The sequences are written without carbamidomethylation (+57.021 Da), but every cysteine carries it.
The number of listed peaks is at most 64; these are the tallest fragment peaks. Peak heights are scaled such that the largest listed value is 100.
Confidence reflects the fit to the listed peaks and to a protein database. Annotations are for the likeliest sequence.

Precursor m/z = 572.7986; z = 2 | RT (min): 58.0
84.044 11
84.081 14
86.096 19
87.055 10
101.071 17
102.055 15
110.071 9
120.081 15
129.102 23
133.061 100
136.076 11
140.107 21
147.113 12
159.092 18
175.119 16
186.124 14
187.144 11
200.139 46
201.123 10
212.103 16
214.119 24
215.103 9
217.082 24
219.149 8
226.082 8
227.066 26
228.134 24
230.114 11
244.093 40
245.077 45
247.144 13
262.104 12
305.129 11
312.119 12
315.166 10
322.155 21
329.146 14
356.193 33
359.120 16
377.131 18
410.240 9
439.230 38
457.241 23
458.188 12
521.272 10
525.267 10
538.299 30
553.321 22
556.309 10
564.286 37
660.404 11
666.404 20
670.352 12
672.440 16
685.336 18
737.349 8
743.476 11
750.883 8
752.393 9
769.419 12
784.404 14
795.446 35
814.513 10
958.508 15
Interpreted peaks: [(175.119, "y(1) +R"), (553.321, "y(4) +GHK[Propionyl]"), (666.404, "y(5) +L"), (795.446, "y(6) +E"), (958.508, "y(7) +Y"), (322.155, "a(2)"), (564.286, "parent-NH3 2+"), (84.044, "Imm-E-H2O"), (86.096, "Imm-L/I"), (102.055, "Imm-E"), (110.071, "Imm-H"), (136.076, "Imm-Y"), (159.092, "Imm-W")]
Putative peptide: WYELGHK[Propionyl]R
Estimated confidence: 0.70
Neutral mass: 1143.583 Da

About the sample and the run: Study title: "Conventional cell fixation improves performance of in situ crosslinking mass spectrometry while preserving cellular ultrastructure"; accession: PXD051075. The study covers Escherichia coli and Homo sapiens. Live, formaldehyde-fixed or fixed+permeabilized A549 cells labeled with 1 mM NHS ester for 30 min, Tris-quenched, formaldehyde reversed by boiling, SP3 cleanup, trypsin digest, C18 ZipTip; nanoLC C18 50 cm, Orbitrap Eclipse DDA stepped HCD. Conditions of this sample: strain: A549; material: cells; treatment: no fixation; dose: 1 mM labeling reagent; time: 30 min labeling; medium: Ham's F-12K with 10% FBS. The proteins were cleaved with trypsin. These are HCD spectra acquired on Orbitrap Eclipse.